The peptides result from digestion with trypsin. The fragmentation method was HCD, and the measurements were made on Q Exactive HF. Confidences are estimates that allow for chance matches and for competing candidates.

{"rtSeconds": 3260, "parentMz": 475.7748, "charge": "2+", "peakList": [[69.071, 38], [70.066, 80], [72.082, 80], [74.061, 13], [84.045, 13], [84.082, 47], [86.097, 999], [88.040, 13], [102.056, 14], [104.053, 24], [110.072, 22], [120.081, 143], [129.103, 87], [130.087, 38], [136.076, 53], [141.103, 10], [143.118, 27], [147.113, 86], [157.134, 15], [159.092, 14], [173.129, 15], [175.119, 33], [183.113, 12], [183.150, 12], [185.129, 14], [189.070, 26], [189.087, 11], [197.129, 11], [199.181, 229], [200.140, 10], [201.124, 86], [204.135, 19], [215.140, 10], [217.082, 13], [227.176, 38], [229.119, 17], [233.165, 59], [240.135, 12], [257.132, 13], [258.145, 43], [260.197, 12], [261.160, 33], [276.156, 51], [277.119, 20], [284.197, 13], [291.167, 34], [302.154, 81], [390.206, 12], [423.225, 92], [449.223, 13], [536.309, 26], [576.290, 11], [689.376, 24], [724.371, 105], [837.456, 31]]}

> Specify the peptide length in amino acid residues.
A total of 8 residues.

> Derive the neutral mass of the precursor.
949.535 Da, found by subtracting 1.00728 from the m/z and multiplying the difference by 2.

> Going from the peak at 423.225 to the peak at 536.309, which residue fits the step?
Subtraction gives 113.084, which matches the residue mass of leucine or isoleucine (L/I) (113.084).

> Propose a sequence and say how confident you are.
ILGMIFEK (prob. 0.95)

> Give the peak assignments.
ion	m/z
immonium E-H2O	84.045
immonium K-NH3	84.082
immonium L/I	86.097
immonium E	102.056
immonium M	104.053
immonium F	120.081
y1-H2O	129.103
y1-NH3	130.087
y1	147.113
int GM	189.070
a2	199.181
b2	227.176
int IF-CO	233.165
y2-H2O	258.145
int IF	261.160
y2	276.156
int FE	277.119
b3	284.197
int LGM	302.154
int IFE	390.206
y3	423.225
int GMIF	449.223
y4	536.309
y6	724.371
y7	837.456